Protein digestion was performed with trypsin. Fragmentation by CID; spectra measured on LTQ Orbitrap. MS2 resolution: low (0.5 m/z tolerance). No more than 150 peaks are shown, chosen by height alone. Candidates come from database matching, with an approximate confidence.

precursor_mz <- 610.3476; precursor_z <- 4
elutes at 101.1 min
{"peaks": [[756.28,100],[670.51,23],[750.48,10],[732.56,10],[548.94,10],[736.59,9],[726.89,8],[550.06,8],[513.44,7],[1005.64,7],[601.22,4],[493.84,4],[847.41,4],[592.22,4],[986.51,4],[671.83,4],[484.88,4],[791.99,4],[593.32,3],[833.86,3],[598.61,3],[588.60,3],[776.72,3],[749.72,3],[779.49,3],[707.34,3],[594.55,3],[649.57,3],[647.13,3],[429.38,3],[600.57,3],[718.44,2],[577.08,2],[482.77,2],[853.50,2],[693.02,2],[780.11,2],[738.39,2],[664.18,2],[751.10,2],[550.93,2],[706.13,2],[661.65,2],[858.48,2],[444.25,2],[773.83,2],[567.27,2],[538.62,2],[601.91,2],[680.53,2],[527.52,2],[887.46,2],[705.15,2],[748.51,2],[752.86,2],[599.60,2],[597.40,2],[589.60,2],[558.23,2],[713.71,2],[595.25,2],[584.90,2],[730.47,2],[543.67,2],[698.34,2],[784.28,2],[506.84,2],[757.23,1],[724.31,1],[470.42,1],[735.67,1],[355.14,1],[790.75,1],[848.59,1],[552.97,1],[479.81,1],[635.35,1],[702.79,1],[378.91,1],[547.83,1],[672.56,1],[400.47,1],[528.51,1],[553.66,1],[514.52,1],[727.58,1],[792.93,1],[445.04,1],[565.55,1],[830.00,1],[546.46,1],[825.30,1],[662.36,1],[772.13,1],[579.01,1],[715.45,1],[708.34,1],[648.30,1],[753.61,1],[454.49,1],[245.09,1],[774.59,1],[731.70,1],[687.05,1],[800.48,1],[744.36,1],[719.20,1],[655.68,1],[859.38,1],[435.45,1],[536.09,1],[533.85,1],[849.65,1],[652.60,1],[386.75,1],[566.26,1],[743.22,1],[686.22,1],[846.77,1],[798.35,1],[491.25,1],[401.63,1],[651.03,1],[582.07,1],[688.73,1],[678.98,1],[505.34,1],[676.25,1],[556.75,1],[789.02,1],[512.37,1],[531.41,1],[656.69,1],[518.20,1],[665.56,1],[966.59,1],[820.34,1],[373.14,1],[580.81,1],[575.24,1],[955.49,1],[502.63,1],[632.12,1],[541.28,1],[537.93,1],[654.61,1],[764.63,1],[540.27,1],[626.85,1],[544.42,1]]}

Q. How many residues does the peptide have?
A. Residues: 24.

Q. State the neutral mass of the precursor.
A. It is 2437.361 Da, since (m/z − 1.00728) × 4 gives that value.

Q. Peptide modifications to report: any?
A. No, there is none to report.

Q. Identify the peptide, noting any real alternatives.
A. TAAGKPFVDVLNEAGVLPGIKVDK
Match probability: 0.99
Next best: n/a

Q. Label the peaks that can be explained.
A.
* 756.28 = y7 or y22+++
* 670.51 = y13++
* 750.48 = y22-H2O+++ or y22-NH3+++
* 732.56 = y21+++
* 548.94 = y11++
* 726.89 = y14++ or b15-H2O++
* 1005.64 = y19++
* 986.51 = b10
* 671.83 = b13++
* 429.38 = b5